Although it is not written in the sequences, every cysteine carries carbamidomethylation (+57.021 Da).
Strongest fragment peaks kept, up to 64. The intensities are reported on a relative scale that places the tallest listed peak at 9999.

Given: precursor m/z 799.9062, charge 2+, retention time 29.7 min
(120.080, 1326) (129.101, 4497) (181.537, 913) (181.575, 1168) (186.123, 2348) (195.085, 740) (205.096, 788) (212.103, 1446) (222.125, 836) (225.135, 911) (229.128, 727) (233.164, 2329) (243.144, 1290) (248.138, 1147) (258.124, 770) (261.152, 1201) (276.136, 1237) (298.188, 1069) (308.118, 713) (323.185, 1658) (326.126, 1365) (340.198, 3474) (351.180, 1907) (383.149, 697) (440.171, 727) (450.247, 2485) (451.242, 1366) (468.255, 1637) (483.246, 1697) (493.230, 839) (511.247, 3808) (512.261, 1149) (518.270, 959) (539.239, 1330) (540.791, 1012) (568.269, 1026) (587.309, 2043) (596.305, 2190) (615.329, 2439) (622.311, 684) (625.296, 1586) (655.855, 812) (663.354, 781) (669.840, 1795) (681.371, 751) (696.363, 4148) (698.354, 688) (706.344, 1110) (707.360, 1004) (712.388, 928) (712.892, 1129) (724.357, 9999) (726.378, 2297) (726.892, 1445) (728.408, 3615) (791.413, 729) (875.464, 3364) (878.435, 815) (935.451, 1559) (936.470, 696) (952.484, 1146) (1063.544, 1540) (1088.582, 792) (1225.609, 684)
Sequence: GKGMHGGVPGGKQFIE (secure)
Modifications: none | Formula: C70H111N21O20S | Theoretical neutral mass: 1597.8035 Da | Precursor mass error: -3.5 ppm | Cleavages seen: 13 of 15 | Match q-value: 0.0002 | Residues the ladder does not order: G1-K2, P9-G10
Peak annotations:
(120.080, 1326)(Imm-F) (129.101, 4497)(unknown) (181.537, 913)(unknown) (181.575, 1168)(unknown) (186.123, 2348)(b2) (195.085, 740)(unknown) (205.096, 788)(unknown) (212.103, 1446)(int PGG) (222.125, 836)(unknown) (225.135, 911)(b3-H2O) (229.128, 727)(unknown) (233.164, 2329)(unknown) (243.144, 1290)(b3) (248.138, 1147)(int QF-CO) (258.124, 770)(unknown) (261.152, 1201)(unknown) (276.136, 1237)(int QF) (298.188, 1069)(unknown) (308.118, 713)(unknown) (323.185, 1658)(unknown) (326.126, 1365)(int GMH) (340.198, 3474)(int PGGK) (351.180, 1907)(int HGGV) (383.149, 697)(int GMHG) (440.171, 727)(unknown) (450.247, 2485)(unknown) (451.242, 1366)(unknown) (468.255, 1637)(int PGGKQ) (483.246, 1697)(a5) (493.230, 839)(b5-H2O) (511.247, 3808)(b5) (512.261, 1149)(unknown) (518.270, 959)(y4-H2O) (539.239, 1330)(unknown) (540.791, 1012)(unknown) (568.269, 1026)(b6) (587.309, 2043)(b13-H2O^2+) (596.305, 2190)(b13^2+) (615.329, 2439)(int PGGKQF) (622.311, 684)(unknown) (625.296, 1586)(b7) (655.855, 812)(unknown) (663.354, 781)(unknown) (669.840, 1795)(b14^2+) (681.371, 751)(unknown) (696.363, 4148)(a8) (698.354, 688)(y14-H2O^2+) (706.344, 1110)(b8-H2O) (707.360, 1004)(y14^2+) (712.388, 928)(unknown) (712.892, 1129)(unknown) (724.357, 9999)(b8) (726.378, 2297)(b15^2+) (726.892, 1445)(unknown) (728.408, 3615)(unknown) (791.413, 729)(unknown) (875.464, 3364)(y8) (878.435, 815)(b10) (935.451, 1559)(b11) (936.470, 696)(unknown) (952.484, 1146)(unknown) (1063.544, 1540)(b12) (1088.582, 792)(y11) (1225.609, 684)(y12)

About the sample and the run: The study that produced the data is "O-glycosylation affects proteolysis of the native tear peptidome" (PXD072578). The sample derives from Homo sapiens. Sample conditions: material: tear fluid; extract: endogenous peptides (10 kDa filtrate). Protease digestion: not performed. Note that the data were acquired on Orbitrap Eclipse with HCD fragmentation.